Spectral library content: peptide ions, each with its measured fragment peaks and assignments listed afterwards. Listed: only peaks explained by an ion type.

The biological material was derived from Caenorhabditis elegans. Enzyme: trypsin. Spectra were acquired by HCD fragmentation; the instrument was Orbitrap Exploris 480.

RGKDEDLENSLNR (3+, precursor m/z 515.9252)
[175.118, 30] "y1", [201.123, 18] "internal SL",
[289.161, 19] "y2", [342.159, 14] "b6-H2O 2+",
[351.164, 37] "b6 2+", [398.701, 11] "b7-H2O 2+",
[402.243, 17] "y3", [407.703, 19] "b7 2+",
[472.223, 16] "b8 2+", [489.276, 58] "y4",
[509.924, 27] "parent-H2O 3+", [510.249, 37] "parent-NH3 3+",
[586.288, 31] "b5", [603.319, 100] "y5",
[683.315, 12] "b6-H2O", [701.317, 52] "b6",
[714.348, 32] "y6-H2O", [715.340, 17] "y6-NH3",
[732.359, 75] "y6", [814.405, 16] "b7",
[845.454, 17] "y7", [943.445, 17] "b8"
Assignment confidence: firm

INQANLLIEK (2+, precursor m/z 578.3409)
[129.101, 83] "y1-H2O", [130.085, 41] "y1-NH3",
[147.112, 76] "y1", [200.139, 30] "a2",
[211.107, 35] "b2-NH3", [228.133, 79] "b2",
[243.107, 38] "internal NQ", [243.135, 19] "internal IE",
[258.143, 41] "y2-H2O", [276.153, 48] "y2",
[356.190, 21] "b3", [389.236, 61] "y3",
[455.771, 25] "y8-H2O 2+", [502.323, 42] "y4",
[615.404, 24] "y5", [729.451, 63] "y6",
[800.482, 100] "y7", [911.521, 51] "y8-NH3",
[928.546, 81] "y8", [1025.568, 24] "y9-NH3",
[1042.581, 65] "y9"
Assignment confidence: firm

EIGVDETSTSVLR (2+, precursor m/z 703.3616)
[129.102, 56] "internal GV-CO", [157.096, 9] "internal GV",
[175.118, 32] "y1", [215.138, 79] "a2",
[225.123, 19] "b2-H2O", [243.133, 11] "b2",
[245.076, 9] "internal DE", [282.144, 10] "b3-H2O",
[300.156, 12] "b3", [575.353, 10] "y5",
[662.382, 23] "y6", [694.351, 9] "parent-H2O 2+",
[763.424, 36] "y7", [892.478, 27] "y8",
[989.504, 11] "y9-H2O", [1007.494, 100] "y9",
[1106.586, 8] "y10", [1163.580, 67] "y11"
Assignment confidence: firm